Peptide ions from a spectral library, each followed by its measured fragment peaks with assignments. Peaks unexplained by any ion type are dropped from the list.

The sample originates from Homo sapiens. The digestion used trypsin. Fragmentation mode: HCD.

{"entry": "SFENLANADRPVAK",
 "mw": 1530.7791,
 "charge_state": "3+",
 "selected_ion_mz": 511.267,
 "peaks": {"102.056": [5, "imm. E"], "120.081": [34, "imm. F"], "129.103": [23, "y1-H2O"], "130.087": [17, "y1-NH3"], "147.113": [18, "y1"], "200.140": [12, "y2-H2O"], "207.113": [100, "a2"], "218.150": [6, "y2"], "226.082": [7, "int EN-H2O"], "228.135": [7, "int NL"], "235.108": [15, "b2"], "244.093": [13, "int EN"], "339.166": [5, "int ENL-H2O"], "357.176": [4, "int ENL"], "435.741": [4, "y8++"], "471.263": [12, "y9++"], "527.804": [9, "y10++"], "570.373": [8, "y5"], "584.826": [11, "y11++"], "640.343": [8, "y12-H2O++"], "649.347": [13, "y12++"], "685.398": [7, "y6"], "756.436": [8, "y7"], "870.480": [19, "y8"], "941.517": [17, "y9"]}}
Confidence in the match: 99%